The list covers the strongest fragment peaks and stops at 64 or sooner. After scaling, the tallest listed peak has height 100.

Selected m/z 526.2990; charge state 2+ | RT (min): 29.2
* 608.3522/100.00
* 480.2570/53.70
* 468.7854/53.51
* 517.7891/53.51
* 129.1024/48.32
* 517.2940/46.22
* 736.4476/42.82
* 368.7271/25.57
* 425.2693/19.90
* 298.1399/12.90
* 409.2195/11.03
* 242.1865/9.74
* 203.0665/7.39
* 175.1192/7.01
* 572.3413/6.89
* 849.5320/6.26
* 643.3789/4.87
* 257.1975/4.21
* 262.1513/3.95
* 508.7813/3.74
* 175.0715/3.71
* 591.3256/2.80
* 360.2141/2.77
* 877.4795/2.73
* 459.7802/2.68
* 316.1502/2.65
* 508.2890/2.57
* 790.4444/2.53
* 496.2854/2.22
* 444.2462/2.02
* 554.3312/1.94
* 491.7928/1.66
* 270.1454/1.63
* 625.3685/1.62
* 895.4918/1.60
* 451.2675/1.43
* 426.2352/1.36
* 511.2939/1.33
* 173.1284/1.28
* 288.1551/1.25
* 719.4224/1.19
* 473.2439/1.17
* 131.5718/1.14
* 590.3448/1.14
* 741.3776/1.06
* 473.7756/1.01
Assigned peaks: 175.1192 -> y(1), 262.1513 -> y(2), 409.2195 -> y(3), 480.2570 -> y(4), 608.3522 -> y(5), 736.4476 -> y(6), 368.7271 -> y(6)++, 849.5320 -> y(7), 425.2693 -> y(7)++, 468.7854 -> y(8)++, 203.0665 -> b(2), 316.1502 -> b(3), 444.2462 -> b(4), 572.3413 -> b(5), 643.3789 -> b(6), 790.4444 -> b(7), 877.4795 -> b(8), 590.3448 -> y(5)-H2O, 591.3256 -> y(5)-NH3, 719.4224 -> y(6)-NH3, 360.2141 -> y(6)-NH3++, 459.7802 -> y(8)-H2O++, 298.1399 -> b(3)-H2O, 426.2352 -> b(4)-H2O, 554.3312 -> b(5)-H2O, 625.3685 -> b(6)-H2O, 175.0715 -> a(2), 288.1551 -> a(3), 517.2940 -> precursor-H2O++, 517.7891 -> precursor-NH3++, 242.1865 -> int(LK), 257.1975 -> int(KK)
Hits:
- DSLKKAFSR - 99%
Formula: C46H78N14O14; Precursor error: +1.2 ppm; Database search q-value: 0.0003; From protein: Caveolae-associated protein 2 (CAVIN2, O95810); Neutral mass: 1050.583 Da; Order not fixed by the main ion series: none

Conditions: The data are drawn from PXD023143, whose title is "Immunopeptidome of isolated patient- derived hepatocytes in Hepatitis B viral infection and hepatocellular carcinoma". The sample is from Homo sapiens. No protease digestion was performed before the peptides were measured. Precursors were fragmented using HCD; instrument: Orbitrap Fusion Lumos.